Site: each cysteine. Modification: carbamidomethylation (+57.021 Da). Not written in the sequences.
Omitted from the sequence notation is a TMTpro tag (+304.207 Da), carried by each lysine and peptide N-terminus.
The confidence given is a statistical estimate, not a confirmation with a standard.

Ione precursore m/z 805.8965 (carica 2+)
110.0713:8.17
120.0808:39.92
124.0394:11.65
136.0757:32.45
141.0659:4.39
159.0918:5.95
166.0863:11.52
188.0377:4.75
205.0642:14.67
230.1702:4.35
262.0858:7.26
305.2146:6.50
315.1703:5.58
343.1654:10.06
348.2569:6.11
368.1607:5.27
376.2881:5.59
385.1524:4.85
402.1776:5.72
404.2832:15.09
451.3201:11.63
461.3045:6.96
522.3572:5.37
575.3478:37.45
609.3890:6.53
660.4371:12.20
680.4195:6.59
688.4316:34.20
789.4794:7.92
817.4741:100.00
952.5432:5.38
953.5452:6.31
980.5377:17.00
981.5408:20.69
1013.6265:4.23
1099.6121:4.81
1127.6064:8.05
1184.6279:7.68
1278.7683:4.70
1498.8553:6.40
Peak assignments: 166.09 y1 | 404.28 b1 | 461.30 b2 | 575.35 b3 | 688.43 b4 | 817.47 b5 | 980.54 b6 | 1127.61 b7 | 1184.63 b8 | 376.29 a1 | 660.44 a4 | 789.48 a5 | 952.54 a6 | 1099.61 a7 | 205.06 int(GM(ox)) | 262.09 int(GM(ox)G) | 368.16 int(YFG) | 120.08 imm(F) | 136.08 imm(Y) | 305.21 intact tag | 953.55 a6 M+1 | 981.54 b6 M+1
Match: VGNIEYFGM(ox)GGF, 0.99
Molecular formula: C68[13C]7H108N14[15N]2O21S | Theoretical neutral mass: 1609.7771 Da | Error: +0.8 ppm | Explained intensity: 78% | Backbone bonds with an ion: 9 of 11 | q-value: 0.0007 | Protein: Sodium/potassium-transporting ATPase subunit beta-1 (Atp1b1, P07340) | Organism: Rattus norvegicus | Termini: one end was not made by the enzyme | Residues whose order the peaks leave open: M9-G11

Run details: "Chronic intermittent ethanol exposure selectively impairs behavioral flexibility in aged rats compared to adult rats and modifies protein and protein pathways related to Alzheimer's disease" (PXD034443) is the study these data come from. This one is from Rattus norvegicus. Experimental condition: material: hippocampus; time: aged (70 weeks old at start); tmt mix: ethanol gavage and water gavage rats; fraction: 7. Peptides were generated by digestion with trypsin. Acquisition was done on Q Exactive HF.